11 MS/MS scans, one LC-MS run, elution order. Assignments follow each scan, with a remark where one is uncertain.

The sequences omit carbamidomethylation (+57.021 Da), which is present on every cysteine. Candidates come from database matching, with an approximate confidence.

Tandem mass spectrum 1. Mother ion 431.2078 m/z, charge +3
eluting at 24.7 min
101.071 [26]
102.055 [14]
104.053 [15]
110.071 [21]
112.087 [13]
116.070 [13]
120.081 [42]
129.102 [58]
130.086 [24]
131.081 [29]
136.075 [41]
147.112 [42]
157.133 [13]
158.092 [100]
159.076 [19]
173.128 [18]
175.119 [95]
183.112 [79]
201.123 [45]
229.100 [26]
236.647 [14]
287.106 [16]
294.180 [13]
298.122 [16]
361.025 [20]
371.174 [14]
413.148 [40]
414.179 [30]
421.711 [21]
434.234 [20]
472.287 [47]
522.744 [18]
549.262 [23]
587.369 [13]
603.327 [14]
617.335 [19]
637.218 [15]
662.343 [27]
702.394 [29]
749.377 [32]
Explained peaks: -
Interpretation: unidentified

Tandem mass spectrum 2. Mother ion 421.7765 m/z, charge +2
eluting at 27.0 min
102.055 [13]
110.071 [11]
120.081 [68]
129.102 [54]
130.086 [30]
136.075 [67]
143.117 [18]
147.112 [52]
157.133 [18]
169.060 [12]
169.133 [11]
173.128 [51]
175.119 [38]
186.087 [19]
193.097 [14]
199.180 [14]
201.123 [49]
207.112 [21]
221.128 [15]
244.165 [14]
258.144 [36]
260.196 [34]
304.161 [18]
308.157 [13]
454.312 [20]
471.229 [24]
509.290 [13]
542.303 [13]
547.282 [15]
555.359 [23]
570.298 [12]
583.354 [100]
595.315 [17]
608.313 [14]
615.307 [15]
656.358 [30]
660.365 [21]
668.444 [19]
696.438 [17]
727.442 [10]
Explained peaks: -
Interpretation: unidentified

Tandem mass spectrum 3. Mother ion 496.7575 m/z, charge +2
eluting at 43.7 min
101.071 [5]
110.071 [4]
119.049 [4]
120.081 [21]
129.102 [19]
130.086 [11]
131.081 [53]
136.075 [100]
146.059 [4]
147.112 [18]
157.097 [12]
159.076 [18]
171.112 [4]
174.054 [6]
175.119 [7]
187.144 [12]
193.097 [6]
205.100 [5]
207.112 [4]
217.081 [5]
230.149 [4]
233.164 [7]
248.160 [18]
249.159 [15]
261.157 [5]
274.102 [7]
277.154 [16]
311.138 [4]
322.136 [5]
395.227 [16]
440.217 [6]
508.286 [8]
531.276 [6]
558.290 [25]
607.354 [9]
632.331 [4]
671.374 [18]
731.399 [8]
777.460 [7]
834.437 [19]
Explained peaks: -
Interpretation: unassigned

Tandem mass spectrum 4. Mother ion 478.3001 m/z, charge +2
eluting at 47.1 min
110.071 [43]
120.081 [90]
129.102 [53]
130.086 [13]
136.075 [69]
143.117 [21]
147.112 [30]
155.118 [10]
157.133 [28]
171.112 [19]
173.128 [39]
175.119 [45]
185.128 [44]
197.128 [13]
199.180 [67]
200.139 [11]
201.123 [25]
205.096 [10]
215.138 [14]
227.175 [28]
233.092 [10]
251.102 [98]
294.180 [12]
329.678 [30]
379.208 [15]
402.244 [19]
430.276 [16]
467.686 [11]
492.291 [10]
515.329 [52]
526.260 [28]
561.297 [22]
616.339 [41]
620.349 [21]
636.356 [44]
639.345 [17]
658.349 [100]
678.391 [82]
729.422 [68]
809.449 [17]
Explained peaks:
y7: 729.42
a2: 199.18
y1: 175.12
y6: 616.34
b2: 227.18
y4: 430.28
Interpretation: LILGEAALR (very likely, 85%)
Mass error: -0.6 ppm | Bonds covered: 4 of 8 | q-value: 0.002

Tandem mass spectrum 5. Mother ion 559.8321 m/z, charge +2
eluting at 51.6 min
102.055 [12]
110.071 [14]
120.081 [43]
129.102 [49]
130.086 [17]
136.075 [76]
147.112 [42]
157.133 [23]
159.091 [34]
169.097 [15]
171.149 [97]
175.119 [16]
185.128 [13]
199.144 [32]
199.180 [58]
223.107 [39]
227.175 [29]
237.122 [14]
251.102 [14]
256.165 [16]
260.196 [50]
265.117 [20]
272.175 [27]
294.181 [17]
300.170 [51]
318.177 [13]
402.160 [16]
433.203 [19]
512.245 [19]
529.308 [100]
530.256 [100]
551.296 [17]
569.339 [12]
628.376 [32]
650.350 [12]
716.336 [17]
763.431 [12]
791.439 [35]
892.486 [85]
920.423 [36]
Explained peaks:
y5: 529.31
y8: 892.49
imm(Y): 136.08
a2: 199.18
y7: 791.44
y6: 628.38
b2: 227.18
y1: 175.12
Interpretation: LLTYVPLGSR (very likely, 90%)
Mass error: +0.1 ppm | Bonds covered: 5 of 9 | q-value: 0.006

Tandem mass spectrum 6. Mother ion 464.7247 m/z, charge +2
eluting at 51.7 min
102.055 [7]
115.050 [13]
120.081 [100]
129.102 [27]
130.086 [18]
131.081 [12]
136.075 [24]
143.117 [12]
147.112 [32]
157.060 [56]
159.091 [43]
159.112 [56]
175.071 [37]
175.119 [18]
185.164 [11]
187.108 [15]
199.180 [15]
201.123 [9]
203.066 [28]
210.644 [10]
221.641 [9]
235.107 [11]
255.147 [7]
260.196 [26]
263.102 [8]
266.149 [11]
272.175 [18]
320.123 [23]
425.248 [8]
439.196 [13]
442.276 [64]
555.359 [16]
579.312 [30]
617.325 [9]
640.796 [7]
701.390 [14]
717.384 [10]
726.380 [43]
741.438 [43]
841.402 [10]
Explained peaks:
imm(F): 120.08
y6: 726.38
a2: 175.07
y1: 147.11
y5: 579.31
b2: 203.07
y1-H2O: 129.10
y2: 260.20
int. FDG: 320.12
y1-NH3: 130.09
y7: 841.40
Interpretation: SDFDGFLK (very likely, 90%)
Mass error: +1.1 ppm | Bonds covered: 5 of 7 | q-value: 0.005

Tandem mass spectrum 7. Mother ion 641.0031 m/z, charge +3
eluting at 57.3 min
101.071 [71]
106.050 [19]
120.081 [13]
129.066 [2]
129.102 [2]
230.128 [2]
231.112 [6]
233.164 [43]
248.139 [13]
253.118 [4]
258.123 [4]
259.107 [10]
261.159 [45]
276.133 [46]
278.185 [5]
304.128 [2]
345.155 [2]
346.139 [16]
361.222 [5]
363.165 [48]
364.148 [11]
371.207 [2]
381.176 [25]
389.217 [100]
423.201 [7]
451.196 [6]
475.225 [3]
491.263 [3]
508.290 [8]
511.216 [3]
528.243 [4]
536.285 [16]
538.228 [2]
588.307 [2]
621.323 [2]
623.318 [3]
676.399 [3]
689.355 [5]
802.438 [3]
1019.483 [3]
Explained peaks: -
Interpretation: unknown

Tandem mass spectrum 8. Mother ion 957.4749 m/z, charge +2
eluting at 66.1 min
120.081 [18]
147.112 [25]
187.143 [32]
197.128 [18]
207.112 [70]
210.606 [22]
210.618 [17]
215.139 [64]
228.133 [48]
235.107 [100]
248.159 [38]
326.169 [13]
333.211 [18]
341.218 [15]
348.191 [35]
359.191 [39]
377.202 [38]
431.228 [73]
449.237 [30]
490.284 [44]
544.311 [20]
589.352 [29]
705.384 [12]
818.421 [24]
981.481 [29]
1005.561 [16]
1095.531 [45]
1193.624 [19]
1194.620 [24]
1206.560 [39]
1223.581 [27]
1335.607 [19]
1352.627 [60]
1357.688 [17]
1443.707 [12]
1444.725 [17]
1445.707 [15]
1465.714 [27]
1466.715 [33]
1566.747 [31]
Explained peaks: -
Interpretation: unassigned

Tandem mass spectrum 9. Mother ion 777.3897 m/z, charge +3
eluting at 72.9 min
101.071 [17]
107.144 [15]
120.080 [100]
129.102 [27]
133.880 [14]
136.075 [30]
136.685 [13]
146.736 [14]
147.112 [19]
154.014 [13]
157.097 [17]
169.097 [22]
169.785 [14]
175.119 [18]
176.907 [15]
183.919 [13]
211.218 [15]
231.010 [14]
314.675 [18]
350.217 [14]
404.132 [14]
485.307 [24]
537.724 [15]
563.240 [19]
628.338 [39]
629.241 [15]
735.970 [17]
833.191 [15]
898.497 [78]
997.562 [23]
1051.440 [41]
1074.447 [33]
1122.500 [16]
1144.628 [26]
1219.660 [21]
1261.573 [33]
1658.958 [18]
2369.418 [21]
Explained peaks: -
Interpretation: unknown

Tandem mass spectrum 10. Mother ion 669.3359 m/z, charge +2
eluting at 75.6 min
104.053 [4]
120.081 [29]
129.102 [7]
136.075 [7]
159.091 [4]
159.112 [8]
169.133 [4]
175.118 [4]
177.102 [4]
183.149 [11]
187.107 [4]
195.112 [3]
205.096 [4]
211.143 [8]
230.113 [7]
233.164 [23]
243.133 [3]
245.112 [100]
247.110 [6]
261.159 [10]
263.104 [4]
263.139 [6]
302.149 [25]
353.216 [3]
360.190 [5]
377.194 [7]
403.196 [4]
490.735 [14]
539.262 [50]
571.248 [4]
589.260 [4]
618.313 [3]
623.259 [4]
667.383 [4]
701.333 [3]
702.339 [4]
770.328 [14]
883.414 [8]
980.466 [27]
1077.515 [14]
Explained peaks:
y9++: 539.26
imm(F): 120.08
y8: 980.47
a2: 233.16
y8++: 490.74
y9: 1077.52
y6: 770.33
int. LP-CO: 183.15
b2: 261.16
y7: 883.41
int. LP: 211.14
y3: 377.19
imm(M): 104.05
y5: 623.26
y1: 175.12
int. PPIFMD: 701.33
int. PP: 195.11
Interpretation: FLPPIFMDAMR (very likely, 90%)
Mass error: -7.4 ppm | Bonds covered: 7 of 10 | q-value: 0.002

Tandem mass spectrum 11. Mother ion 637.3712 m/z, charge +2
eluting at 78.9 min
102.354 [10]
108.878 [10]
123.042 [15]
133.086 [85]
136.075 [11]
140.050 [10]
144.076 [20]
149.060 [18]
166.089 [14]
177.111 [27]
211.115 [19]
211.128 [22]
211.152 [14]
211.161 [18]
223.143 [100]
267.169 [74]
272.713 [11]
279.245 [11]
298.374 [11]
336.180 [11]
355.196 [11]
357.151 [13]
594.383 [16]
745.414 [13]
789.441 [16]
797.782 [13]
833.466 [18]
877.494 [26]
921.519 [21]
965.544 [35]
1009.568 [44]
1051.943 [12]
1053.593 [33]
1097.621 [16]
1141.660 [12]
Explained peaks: -
Interpretation: unidentified

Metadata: Taxonomy: Actinia fragacea. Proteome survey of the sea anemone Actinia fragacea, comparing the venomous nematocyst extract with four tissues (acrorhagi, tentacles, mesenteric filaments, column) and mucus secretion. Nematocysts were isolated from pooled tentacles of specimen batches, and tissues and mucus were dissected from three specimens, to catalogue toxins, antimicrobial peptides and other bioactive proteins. The digest was prepared with trypsin. These spectra were measured on Q Exactive HF.